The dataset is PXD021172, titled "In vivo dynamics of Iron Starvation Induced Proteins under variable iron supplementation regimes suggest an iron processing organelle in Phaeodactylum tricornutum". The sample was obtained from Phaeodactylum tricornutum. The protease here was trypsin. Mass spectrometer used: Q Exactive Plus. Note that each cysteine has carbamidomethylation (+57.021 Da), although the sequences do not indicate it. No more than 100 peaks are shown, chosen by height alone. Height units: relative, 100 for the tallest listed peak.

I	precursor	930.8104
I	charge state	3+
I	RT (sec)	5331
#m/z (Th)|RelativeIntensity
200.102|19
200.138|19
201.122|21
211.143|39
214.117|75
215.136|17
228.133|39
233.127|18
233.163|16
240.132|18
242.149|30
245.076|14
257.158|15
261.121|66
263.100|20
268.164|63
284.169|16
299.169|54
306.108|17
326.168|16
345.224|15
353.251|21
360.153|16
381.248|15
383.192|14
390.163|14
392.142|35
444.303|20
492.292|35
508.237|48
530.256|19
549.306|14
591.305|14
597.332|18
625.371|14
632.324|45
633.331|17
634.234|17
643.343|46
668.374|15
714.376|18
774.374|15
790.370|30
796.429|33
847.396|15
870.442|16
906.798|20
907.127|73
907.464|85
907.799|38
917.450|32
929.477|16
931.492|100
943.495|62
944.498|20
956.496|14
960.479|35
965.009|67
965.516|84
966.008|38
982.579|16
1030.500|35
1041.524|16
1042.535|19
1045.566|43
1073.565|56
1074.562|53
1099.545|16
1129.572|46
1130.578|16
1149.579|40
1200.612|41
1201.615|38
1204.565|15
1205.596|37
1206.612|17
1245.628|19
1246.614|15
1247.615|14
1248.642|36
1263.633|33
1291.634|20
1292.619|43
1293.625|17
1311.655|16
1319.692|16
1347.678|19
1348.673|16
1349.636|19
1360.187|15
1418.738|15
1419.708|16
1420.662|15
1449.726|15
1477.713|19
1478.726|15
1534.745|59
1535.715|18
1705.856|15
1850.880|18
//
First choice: FDPLGLAQVGSEQTFAWFQAAELKH
How sure: 90%
Precursor mass error: +10.0 ppm | Matched intensity: 24% | Backbone bonds with an ion: 13 of 24 | From protein: Uncharacterized protein (PTTT1_LOCUS52891, A0A8J9XAA0) | Protein positions: 23-47 | Measured neutral mass: 2789.409 Da | Peptide ends: one end was not made by the enzyme | Residues the ladder does not order: F1-D2, L4-G5, Q8-T14, A21-L23, K24-H25
Assignments:
ion	m/z
internal GLA	242.149
b2	263.100
internal PLG	268.164
y2	284.169
y5^2	299.169
internal DPL	326.168
b3	360.153
internal PLGL	381.248
internal DPLG	383.192
b5	530.256
y5	597.332
b6	643.343
y6	668.374
b7	714.376
y7	796.429
y8	943.495
y8 isotope	944.498
y18-NH3^2	1030.500
y9	1129.572
y9 isotope	1130.578
y10	1200.612
y10 isotope	1201.615
y11	1347.678
y11 isotope	1348.673